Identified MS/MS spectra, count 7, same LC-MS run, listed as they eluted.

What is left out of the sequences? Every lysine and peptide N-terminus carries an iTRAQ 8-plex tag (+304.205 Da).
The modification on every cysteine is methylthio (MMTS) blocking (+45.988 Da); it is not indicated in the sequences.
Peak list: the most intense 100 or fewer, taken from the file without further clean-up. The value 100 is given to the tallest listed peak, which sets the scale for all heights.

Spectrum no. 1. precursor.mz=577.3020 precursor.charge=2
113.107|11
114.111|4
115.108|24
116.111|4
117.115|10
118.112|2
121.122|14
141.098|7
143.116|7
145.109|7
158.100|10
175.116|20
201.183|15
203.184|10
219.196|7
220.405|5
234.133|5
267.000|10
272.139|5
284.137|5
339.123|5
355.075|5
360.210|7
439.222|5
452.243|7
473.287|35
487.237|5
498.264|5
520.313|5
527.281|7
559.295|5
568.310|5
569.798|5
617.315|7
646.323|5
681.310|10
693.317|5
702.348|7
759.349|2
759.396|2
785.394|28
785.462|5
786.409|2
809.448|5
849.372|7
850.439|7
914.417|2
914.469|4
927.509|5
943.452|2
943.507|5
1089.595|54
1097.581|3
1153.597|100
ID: M(ox)GGDIANR [strong]
Mods: oxidation on M1; Chemical formula: C39[13C]7H80N15[15N]O16S; Share of listed intensity explained: 29%
Peak identities: 473.287 -> y4, 115.108 -> reporter ion, 175.116 -> y1, 121.122 -> reporter ion, 113.107 -> reporter ion, 681.310 -> b4, 117.115 -> reporter ion, 452.243 -> b1, 617.315 -> b4-CH4SO, 702.348 -> y7, 272.139 -> y2-NH3, 114.111 -> reporter ion, 116.111 -> reporter ion, 118.112 -> reporter ion

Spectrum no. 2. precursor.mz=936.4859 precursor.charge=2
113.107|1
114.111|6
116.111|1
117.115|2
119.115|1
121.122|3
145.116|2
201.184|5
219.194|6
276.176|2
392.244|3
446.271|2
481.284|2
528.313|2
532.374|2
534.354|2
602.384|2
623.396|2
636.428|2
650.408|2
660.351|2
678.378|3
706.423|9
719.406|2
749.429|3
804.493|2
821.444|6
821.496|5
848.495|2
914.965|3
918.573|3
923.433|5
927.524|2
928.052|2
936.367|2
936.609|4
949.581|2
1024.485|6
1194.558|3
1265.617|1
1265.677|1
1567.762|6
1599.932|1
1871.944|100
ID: SQSAAVTPSSTTSSTR [strong]
Mods: only the fixed ones; Chemical formula: C68[13C]7H130N23[15N]O31; Share of listed intensity explained: 58%
Peak identities: 1871.944 -> prec, 114.111 -> reporter ion, 1024.485 -> y10, 923.433 -> y9, 392.244 -> b1, 678.378 -> b4, 121.122 -> reporter ion, 117.115 -> reporter ion, 660.351 -> b4-H2O, 119.115 -> reporter ion, 113.107 -> reporter ion, 1265.617 -> y13, 116.111 -> reporter ion

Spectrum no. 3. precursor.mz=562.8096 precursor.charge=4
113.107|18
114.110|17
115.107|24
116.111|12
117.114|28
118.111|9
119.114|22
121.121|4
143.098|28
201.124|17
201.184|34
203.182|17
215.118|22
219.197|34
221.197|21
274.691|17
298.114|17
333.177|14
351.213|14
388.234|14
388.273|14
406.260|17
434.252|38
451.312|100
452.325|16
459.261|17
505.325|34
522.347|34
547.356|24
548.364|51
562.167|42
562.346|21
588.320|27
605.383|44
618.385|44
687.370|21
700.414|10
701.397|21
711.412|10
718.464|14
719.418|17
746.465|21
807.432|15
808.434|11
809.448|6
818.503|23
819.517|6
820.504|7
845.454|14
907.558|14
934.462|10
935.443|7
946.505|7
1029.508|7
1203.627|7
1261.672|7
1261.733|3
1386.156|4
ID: TVLQIDDNVTSAVEGINR [strong]
Mods: only the fixed ones; Chemical formula: C88[13C]7H162N27[15N]O34; Share of listed intensity explained: 26%
Peak identities: 505.325 -> b2, 117.114 -> reporter ion, 588.320 -> y5, 115.107 -> reporter ion, 119.114 -> reporter ion, 687.370 -> y6, 746.465 -> b4, 113.107 -> reporter ion, 406.260 -> b1, 459.261 -> y4, 114.110 -> reporter ion, 845.454 -> y8, 116.111 -> reporter ion, 118.111 -> reporter ion, 946.505 -> y9, 1203.627 -> b8, 121.121 -> reporter ion

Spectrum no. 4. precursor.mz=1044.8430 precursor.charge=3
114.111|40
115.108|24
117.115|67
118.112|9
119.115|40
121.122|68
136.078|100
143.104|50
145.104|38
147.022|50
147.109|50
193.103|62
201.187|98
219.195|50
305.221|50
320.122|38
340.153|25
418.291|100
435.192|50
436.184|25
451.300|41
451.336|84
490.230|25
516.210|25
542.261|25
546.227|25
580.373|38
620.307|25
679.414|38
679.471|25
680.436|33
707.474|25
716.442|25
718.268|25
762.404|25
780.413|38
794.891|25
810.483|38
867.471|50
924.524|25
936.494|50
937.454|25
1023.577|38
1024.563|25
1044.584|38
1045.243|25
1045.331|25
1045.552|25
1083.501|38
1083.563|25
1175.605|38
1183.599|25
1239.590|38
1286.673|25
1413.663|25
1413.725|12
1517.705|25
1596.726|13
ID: IM(ox)QSSSEVGYDAMAGDFVNMVEK [strong]
Mods: oxidation on M2; Chemical formula: C120[13C]14H214N32[15N]2O45S3; Share of listed intensity explained: 38%
Peak identities: 136.078 -> immonium Y, 418.291 -> b1, 121.122 -> reporter ion, 117.115 -> reporter ion, 867.471 -> b5, 936.494 -> b6-H2O, 114.111 -> reporter ion, 119.115 -> reporter ion, 320.122 -> internal GDF, 679.414 -> y3, 780.413 -> b4, 810.483 -> y4, 1023.577 -> y6, 762.404 -> b4-H2O, 924.524 -> y5, 937.454 -> b6-NH3, 1517.705 -> b11, 115.108 -> reporter ion, 1413.725 -> y10, 118.112 -> reporter ion

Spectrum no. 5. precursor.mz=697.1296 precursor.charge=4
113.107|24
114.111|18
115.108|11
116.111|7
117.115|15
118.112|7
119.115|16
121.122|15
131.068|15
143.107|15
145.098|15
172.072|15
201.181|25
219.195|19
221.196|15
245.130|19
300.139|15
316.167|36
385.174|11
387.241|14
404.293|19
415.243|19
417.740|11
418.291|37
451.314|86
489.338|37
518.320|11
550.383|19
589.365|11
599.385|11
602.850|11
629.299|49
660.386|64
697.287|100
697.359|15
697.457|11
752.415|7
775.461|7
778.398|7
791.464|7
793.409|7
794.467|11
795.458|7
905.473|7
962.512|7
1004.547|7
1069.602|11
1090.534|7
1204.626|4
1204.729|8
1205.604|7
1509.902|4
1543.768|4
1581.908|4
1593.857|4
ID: VNAAMNGQLPFAVVGSMDEVK [strong]
Mods: only the fixed ones; Chemical formula: C108[13C]14H201N31[15N]2O36S2; Share of listed intensity explained: 35%
Peak identities: 451.314 -> y1, 660.386 -> b4, 113.107 -> reporter ion, 550.383 -> y2, 114.111 -> reporter ion, 119.115 -> reporter ion, 117.115 -> reporter ion, 121.122 -> reporter ion, 518.320 -> b2, 589.365 -> b3, 794.467 -> y4, 115.108 -> reporter ion, 905.473 -> b6, 962.512 -> b7, 1090.534 -> y18-NH3 2+, 116.111 -> reporter ion, 118.112 -> reporter ion

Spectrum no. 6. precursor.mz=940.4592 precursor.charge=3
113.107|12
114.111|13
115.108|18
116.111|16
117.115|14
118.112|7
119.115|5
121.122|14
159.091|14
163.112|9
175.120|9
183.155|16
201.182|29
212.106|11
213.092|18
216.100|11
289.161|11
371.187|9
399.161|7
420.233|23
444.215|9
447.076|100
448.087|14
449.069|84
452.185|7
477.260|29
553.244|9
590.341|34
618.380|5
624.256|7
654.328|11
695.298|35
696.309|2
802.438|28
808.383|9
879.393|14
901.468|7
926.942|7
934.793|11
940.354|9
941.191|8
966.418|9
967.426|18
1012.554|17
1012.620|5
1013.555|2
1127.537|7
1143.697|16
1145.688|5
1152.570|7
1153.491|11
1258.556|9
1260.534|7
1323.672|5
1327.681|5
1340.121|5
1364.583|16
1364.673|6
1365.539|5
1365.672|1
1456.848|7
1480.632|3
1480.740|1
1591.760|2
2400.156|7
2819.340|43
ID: GDLPDPIGTGLDPDWSAIAATQCR [strong]
Mods: only the fixed ones; Chemical formula: C114[13C]7H191N32[15N]O40S2; Share of listed intensity explained: 38%
Peak identities: 2819.340 -> prec, 695.298 -> y6, 590.341 -> b3, 477.260 -> b2, 802.438 -> b5, 115.108 -> reporter ion, 1012.554 -> b7, 1364.583 -> y12, 116.111 -> reporter ion, 121.122 -> reporter ion, 159.091 -> immonium W, 117.115 -> reporter ion, 114.111 -> reporter ion, 113.107 -> reporter ion, 934.793 -> prec-NH3 3+, 175.120 -> y1, 808.383 -> y7, 624.256 -> y5, 118.112 -> reporter ion, 119.115 -> reporter ion, 1013.555 -> b7 M+1

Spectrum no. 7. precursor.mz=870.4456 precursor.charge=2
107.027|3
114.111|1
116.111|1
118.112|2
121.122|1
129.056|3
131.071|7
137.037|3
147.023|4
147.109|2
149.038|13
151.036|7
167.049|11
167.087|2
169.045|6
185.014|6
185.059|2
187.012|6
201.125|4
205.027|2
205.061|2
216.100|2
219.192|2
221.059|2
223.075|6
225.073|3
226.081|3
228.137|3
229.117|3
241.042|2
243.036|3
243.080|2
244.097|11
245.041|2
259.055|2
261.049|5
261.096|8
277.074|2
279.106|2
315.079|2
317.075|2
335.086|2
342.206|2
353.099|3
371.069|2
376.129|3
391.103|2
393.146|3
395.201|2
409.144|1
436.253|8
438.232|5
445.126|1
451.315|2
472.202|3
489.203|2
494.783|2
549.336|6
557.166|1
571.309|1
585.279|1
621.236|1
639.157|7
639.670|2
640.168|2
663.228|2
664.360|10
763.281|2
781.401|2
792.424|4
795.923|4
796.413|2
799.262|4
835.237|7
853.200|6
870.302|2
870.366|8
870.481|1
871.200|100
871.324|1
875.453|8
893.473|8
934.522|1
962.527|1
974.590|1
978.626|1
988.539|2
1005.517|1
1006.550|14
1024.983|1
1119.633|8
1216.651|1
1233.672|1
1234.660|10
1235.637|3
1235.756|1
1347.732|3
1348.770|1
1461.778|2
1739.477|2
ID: MLDQTLLDLNEM [very strong]
Mods: only the fixed ones; Chemical formula: C67[13C]7H126N17[15N]O25S2; Share of listed intensity explained: 22%
Peak identities: 1006.550 -> b6, 1234.660 -> b8, 664.360 -> b3, 436.253 -> b1, 1119.633 -> b7, 893.473 -> b5, 875.453 -> b5-H2O, 549.336 -> b2, 792.424 -> b4, 1347.732 -> b9, 393.146 -> y3, 472.202 -> internal DLNE, 118.112 -> reporter ion, 489.203 -> y4-NH3, 988.539 -> b6-H2O, 1461.778 -> b10, 279.106 -> y2, 114.111 -> reporter ion, 121.122 -> reporter ion, 116.111 -> reporter ion, 1216.651 -> b8-H2O

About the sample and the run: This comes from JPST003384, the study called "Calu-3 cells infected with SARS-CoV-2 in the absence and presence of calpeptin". The sample comes from Homo sapiens. The study examines how the proteome of the human lung adenocarcinoma cell line Calu-3 changes on SARS-CoV-2 infection. Infection was done with and without calpeptin, a cysteine protease inhibitor that acts on the viral protease Mpro and on host cathepsin L and calpain. Each sample was fractionated, apparently by cation exchange, and the fractions were analysed by LC-MS/MS. Cell lysate proteins digested and fractionated (apparently cation exchange, CEX fractions); 85 min LC gradient on a TripleTOF 5600. Sample details: strain: Calu-3; material: cells. The proteins had been digested by trypsin. Instrument = TripleTOF 5600.